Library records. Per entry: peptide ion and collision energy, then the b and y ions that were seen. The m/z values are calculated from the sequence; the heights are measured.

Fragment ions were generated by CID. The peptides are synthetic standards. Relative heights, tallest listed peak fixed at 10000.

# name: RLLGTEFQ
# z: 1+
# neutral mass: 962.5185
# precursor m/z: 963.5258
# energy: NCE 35
         m/e     Relative          Ion
--------------------------------------
     383.277          400           b3
     423.187          300           y3
     440.298          400           b4
     524.235          500           y4
     541.346          600           b5
     581.257          300           y5
     670.388         7500           b6
     694.341          300           y6
     807.425          400           y7
     817.457        10000           b7
//

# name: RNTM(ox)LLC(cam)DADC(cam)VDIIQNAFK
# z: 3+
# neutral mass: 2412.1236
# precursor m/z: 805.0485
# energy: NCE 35
         m/e     Relative          Ion
--------------------------------------
     260.121          200         b4^2
     271.151          200           b2
     294.181         1600           y2
     316.663          400         b5^2
     360.706          100         y6^2
     365.218          800           y3
     372.199          300           b3
     373.205          200         b6^2
     417.248          200         y7^2
     453.220          200         b7^2
     474.761          300         y8^2
     479.261         3501           y4
     510.734          900         b8^2
     519.234          600           b4
     524.295          600         y9^2
     546.252         1600         b9^2
     603.766         1200        b10^2
     604.311         2400        y10^2
     607.320         7300           y5
     632.318         1300           b5
     661.824         1200        y11^2
     683.781         2400        b11^2
     697.343          800        y12^2
     720.404         9800           y6
     733.315         5298        b12^2
     745.403         3101           b6
     754.856          700        y13^2
     790.829         5698        b13^2
     833.488         2800           y7
     834.871         2600        y14^2
     847.371         7900        b14^2
     891.413         1200        y15^2
     903.913         7798        b15^2
     905.433         3101           b7
     948.515        10000           y8
     967.942         4500        b16^2
    1020.460         1200           b8
    1021.473          300        y17^2
    1024.964         1200        b17^2
    1047.583         1899           y9
    1060.482         4800        b18^2
    1091.497         1200           b9
    1134.016         3799        b19^2
    1206.524          800          b10
    1207.614         1801          y10
    1322.641          700          y11
    1366.555          300          b11
    1393.678          200          y12
//

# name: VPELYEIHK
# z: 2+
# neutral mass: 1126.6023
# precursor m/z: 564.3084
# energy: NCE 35
         m/e     Relative          Ion
--------------------------------------
     197.128          300           b2
     284.172          200           y2
     326.171          300           b3
     397.256          400           y3
     439.255          300           b4
     466.248          200         y7^2
     491.256          200         b8^2
     514.774        10000         y8^2
     526.298          300           y4
     602.318          100           b5
     689.362         1200           y5
     731.361          300           b6
     802.446         1000           y6
     844.445          300           b7
     931.488         1300           y7
     981.504          500           b8
    1028.541          300           y8
//

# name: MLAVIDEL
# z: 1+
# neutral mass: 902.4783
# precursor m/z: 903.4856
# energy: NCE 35
         m/e     Relative          Ion
--------------------------------------
     316.169         1300           b3
     376.171          700           y3
     415.237         3799           b4
     489.255         2000           y4
     528.321         5200           b5
     588.324         1500           y5
     643.348         3000           b6
     659.361         6201           y6
     772.391        10000           b7
//

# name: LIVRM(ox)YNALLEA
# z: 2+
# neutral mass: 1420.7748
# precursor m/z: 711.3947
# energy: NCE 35
         m/e     Relative          Ion
--------------------------------------
     219.098          100           y2
     332.182          400           y3
     445.266          300           y4
     482.345          100           b4
     489.266          500         b8^2
     516.303          300           y5
     545.807         1899         b9^2
     598.311          300        y10^2
     602.350         3899        b10^2
     629.380         1000           b5
     630.346          300           y6
     654.853          200        y11^2
     666.871        10000        b11^2
     792.444          300           b6
     793.409          200           y7
     906.487          300           b7
     977.524          900           b8
    1090.608         2200           b9
    1195.614          200          y10
    1203.692         2100          b10
//

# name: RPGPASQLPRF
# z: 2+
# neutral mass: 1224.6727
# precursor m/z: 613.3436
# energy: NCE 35
         m/e     Relative          Ion
--------------------------------------
     240.140          116         b5^2
     254.161          930           b2
     322.187          349           y2
     404.227          465         b8^2
     409.730          233         y7^2
     419.240          814           y3
     452.754          349         b9^2
     458.256          814         y8^2
     479.272          349           b5
     486.767          349         y9^2
     530.804        10000        b10^2
     532.324         1279           y4
     535.293         1279        y10^2
     566.305          698           b6
     694.363         1163           b7
     747.415          698           y6
     807.447         6396           b8
     818.452          233           y7
     904.500          349           b9
     915.505          581           y8
     972.526          930           y9
    1060.601          698          b10
    1069.579         3953          y10
//

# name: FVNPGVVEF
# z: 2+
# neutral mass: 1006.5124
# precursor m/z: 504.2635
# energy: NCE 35
         m/e     Relative          Ion
--------------------------------------
     166.086         4199           y1
     247.144          500           b2
     295.129         1000           y2
     361.187         2900           b3
     394.197         6602           y3
     458.240         3601           b4
     493.266          800           y4
     515.261          300           b5
     614.330        10000           b6
     647.340         3701           y6
     713.398         2000           b7
     842.441         5698           b8
     860.451          300           y8
//

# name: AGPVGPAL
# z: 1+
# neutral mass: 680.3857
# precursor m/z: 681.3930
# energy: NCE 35
         m/e     Relative          Ion
--------------------------------------
     203.139          100           y2
     226.119         1000           b3
     300.192         4299           y3
     325.187          600           b4
     357.213         5898           y4
     382.208         2500           b5
     456.282          200           y5
     479.261         1200           b6
     550.298         8101           b7
     553.334        10000           y6
     610.356          400           y7
//

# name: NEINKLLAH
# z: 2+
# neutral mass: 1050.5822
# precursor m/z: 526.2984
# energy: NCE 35
         m/e     Relative          Ion
--------------------------------------
     156.077         3301           y1
     227.114         3899           y2
     244.093         4500           b2
     340.198         2500           y3
     348.214          300         y6^2
     357.177         3799           b3
     404.756         3899         y7^2
     413.245          100         b7^2
     453.282         3201           y4
     469.277         3301         y8^2
     471.220          800           b4
     581.377         1899           y5
     599.315          600           b5
     695.420         9502           y6
     712.399         1400           b6
     808.504        10000           y7
     825.483         3601           b7
     896.520         9102           b8
     937.547          100           y8
//

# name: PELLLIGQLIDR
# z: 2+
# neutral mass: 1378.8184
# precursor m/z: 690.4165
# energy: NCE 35
         m/e     Relative          Ion
--------------------------------------
     227.103         1010           b2
     290.146          808           y2
     340.187         2627           b3
     403.230          909           y3
     453.271         2020           b4
     464.285          202         y8^2
     516.314         1111           y4
     520.827          202         y9^2
     566.355         4243           b5
     577.369          808        y10^2
     641.890          505        y11^2
     644.373         2122           y5
     679.439         3435           b6
     701.394        10000           y6
     736.460          707           b7
     814.478         7373           y7
     864.519          505           b8
     927.562         4646           y8
     977.603         1010           b9
    1040.646         1616           y9
    1090.687         1010          b10
    1153.730         1515          y10
    1205.714          505          b11
    1282.773          101          y11
//